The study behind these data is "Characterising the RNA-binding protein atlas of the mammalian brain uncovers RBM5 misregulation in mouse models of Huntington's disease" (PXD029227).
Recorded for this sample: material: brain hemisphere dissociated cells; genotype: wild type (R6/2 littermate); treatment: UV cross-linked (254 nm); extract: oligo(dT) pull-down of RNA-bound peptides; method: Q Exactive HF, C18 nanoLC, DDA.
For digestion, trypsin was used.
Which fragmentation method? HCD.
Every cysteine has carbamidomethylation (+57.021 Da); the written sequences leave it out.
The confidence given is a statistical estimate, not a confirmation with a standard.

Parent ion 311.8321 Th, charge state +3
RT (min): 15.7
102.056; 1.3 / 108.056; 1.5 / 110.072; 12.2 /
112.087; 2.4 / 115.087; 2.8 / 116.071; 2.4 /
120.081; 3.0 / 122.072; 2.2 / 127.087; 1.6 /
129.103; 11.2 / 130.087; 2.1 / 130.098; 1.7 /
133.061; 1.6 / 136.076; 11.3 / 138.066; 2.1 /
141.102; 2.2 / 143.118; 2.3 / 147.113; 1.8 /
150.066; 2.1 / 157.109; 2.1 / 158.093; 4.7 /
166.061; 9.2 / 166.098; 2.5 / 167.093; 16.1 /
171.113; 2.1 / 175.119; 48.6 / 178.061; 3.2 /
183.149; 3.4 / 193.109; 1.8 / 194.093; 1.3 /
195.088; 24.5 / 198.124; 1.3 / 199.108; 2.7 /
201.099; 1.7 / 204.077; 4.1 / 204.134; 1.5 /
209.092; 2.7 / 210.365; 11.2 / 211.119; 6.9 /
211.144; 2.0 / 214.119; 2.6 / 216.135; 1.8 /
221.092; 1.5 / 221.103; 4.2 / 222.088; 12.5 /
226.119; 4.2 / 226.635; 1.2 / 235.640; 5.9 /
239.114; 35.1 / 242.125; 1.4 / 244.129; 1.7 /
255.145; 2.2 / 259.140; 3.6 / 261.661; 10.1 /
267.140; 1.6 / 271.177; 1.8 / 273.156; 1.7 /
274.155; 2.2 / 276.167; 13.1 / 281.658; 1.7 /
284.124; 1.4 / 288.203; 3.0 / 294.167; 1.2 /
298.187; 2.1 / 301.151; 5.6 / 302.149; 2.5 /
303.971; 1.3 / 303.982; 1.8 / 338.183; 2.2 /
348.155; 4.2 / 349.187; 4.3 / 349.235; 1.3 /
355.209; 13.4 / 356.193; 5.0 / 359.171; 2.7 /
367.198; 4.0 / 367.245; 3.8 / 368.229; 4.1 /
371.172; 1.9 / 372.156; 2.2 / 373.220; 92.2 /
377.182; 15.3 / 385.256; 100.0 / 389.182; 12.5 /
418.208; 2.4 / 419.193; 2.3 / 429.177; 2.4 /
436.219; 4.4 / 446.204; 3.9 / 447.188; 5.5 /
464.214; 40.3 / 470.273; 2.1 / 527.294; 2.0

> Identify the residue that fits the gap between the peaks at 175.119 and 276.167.
The peaks are 101.048 apart, matching threonine (T) with residue mass 101.048.

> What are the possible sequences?
DKYGPPTR [confident]

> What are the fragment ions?
112.087: imm. R-NH3 | 136.076: imm. Y | 157.109: y1-H2O | 158.093: y1-NH3 | 171.113: int PT-CO | 175.119: y1 | 199.108: int PT | 216.135: a2 | 221.092: int YG | 226.119: b2-H2O | 226.635: y4-H2O 2+ | 235.640: y4 2+ | 244.129: b2 | 255.145: y5-H2O 2+ | 259.140: y2-NH3 | 276.167: y2 | 349.187: int KYG | 355.209: y3-H2O | 356.193: y3-NH3 | 373.220: y3 | 389.182: b3-H2O | 436.219: a4 | 446.204: b4-H2O | 447.188: b4-NH3 | 464.214: b4 | 470.273: y4 | 527.294: y5